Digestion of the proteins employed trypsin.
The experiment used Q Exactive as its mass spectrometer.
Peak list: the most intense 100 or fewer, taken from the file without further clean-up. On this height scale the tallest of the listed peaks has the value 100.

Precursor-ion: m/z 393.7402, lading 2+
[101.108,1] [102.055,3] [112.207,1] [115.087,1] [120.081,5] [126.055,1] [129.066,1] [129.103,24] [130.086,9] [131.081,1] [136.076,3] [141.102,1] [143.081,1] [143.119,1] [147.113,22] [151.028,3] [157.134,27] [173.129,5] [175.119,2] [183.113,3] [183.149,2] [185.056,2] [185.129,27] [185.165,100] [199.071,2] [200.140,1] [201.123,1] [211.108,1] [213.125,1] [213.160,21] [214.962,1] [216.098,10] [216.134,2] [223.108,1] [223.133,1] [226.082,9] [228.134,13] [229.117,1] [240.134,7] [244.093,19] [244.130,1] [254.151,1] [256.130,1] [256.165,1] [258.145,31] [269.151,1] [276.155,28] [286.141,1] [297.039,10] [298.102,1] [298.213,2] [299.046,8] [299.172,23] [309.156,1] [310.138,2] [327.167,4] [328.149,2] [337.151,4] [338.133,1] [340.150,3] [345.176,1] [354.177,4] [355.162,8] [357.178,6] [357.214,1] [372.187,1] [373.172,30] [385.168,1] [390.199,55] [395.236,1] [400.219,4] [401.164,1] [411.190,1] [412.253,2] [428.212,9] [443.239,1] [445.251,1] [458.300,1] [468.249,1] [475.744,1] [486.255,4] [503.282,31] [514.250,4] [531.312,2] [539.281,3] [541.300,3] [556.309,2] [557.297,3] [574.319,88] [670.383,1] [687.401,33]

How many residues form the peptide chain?
The peptide has 7 residues.

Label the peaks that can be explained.
immonium K: 101.108
immonium E: 102.055
y1-H2O: 129.103
y1-NH3: 130.086
y1: 147.113
internal LA-CO: 157.134
internal LA: 185.129
a2: 185.165
internal LN-CO: 200.140
b2: 213.160
internal NE-CO: 216.098
internal NE-H2O: 226.082
internal LN: 228.134
internal NE: 244.093
y2-H2O: 258.145
y2: 276.155
internal LAL: 298.213
internal ALN: 299.172
internal LNE: 357.178
y3-H2O: 372.187
y3-NH3: 373.172
y3: 390.199
internal LALN: 412.253
internal ALNE: 428.212
y4-NH3: 486.255
y4: 503.282
y5-H2O: 556.309
y5-NH3: 557.297
y5: 574.319
y6-NH3: 670.383
y6: 687.401

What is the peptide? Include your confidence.
1. VLALNEK (confidence 99%)

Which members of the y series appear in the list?
y1, y2, y3, y4, y5 and y6.

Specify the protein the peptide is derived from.
Iron-containing alcohol dehydrogenase (TPE_0336, S5ZJU8, Treponema pedis), residues 314 to 320.

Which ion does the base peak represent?
The annotation at m/z 185.165 is a2, which stands for the first 2 residues (VL), charge 1+, minus CO.

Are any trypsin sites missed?
There are none.